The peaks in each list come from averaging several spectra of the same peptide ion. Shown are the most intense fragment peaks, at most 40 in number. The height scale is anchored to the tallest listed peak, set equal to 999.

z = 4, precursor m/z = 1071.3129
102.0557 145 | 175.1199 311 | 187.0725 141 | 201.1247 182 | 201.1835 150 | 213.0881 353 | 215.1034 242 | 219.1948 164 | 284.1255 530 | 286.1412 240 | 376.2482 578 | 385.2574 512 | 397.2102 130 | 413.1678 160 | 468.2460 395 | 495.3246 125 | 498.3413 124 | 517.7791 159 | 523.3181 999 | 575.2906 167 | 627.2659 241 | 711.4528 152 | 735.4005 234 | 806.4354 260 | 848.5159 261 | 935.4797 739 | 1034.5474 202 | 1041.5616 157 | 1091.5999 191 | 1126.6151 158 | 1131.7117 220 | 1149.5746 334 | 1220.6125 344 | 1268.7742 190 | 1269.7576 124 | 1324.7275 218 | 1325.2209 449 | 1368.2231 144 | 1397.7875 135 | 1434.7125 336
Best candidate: (itraq8)-AFPDAEVDAVDISPDALAVAEQNIEEHGLIHNVIPIR (confidence 0.99)
Calculated monoisotopic mass: 4281.2224 Da; Share of listed intensity explained: 92%; Backbone bonds with an ion: 21 of 36; Protein match: Ribosomal protein uL3 glutamine methyltransferase (prmB, P39199); Protein's organism: Escherichia coli
Annotation:
102.0557 → imm E
175.1199 → y1
187.0725 → int DA
201.1247 → int IS
213.0881 → int PD
215.1034 → int VD
284.1255 → int PDA
286.1412 → int VDA
376.2482 → b1
385.2574 → y3
397.2102 → int PDAL
413.1678 → int PDAE
468.2460 → int PDALA
495.3246 → a2
498.3413 → y4
523.3181 → b2
627.2659 → int PDAEVD
711.4528 → y6
735.4005 → b4
806.4354 → b5
848.5159 → y7
935.4797 → b6
1034.5474 → b7
1041.5616 → y18^2
1126.6151 → y20^2
1131.7117 → y10
1149.5746 → b8
1220.6125 → b9
1268.7742 → y11
1269.7576 → y11 13C
1324.7275 → y24^2
1325.2209 → y24^2 13C
1368.2231 → y25^2
1397.7875 → y12
1434.7125 → b11

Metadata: Sample source (organism): Escherichia coli. Spectra were acquired by HCD fragmentation.